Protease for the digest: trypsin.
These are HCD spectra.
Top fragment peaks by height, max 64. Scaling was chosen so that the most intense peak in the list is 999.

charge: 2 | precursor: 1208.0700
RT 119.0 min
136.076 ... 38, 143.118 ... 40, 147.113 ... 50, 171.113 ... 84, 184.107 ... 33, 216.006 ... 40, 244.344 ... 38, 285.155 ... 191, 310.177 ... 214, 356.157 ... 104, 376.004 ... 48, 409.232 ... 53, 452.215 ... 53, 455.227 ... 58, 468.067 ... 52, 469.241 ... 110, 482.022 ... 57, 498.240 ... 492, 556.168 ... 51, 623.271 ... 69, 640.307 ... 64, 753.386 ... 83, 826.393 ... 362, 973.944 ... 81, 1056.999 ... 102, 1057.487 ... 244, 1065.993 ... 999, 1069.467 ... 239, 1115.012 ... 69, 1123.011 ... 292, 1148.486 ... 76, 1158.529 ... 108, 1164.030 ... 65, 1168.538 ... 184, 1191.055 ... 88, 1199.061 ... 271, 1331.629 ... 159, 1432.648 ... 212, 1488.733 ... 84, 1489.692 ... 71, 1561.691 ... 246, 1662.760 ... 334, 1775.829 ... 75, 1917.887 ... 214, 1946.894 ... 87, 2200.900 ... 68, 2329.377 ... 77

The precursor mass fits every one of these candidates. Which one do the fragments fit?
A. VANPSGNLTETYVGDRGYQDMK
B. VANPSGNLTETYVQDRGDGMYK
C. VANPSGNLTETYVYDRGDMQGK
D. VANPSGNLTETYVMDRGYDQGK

Which one? B, VANPSGNLTETYVQDRGDGMYK. Matched fragment ions of the b and y series: 18 for A, 22 for B, 18 for C and 18 for D.

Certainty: very high
Explained peaks:
- Imm-Y, 136.076
- a2, 143.118
- y1, 147.113
- b2, 171.113
- b3, 285.155
- y2, 310.177
- int NPSG, 356.157
- b5-NH3, 452.215
- b5, 469.241
- y4, 498.240
- b7-NH3, 623.271
- b7, 640.307
- b8, 753.386
- y7, 826.393
- y17++, 973.944
- y19-H2O++, 1056.999
- y19-NH3++, 1057.487
- y19++, 1065.993
- y9, 1069.467
- y20++, 1123.011
- y21++, 1158.529
- y10, 1168.538
- prec-H2O++, 1199.061
- y11, 1331.629
- y12, 1432.648
- y13, 1561.691
- y14, 1662.760
- y15, 1775.829
- b18, 1917.887
- y17, 1946.894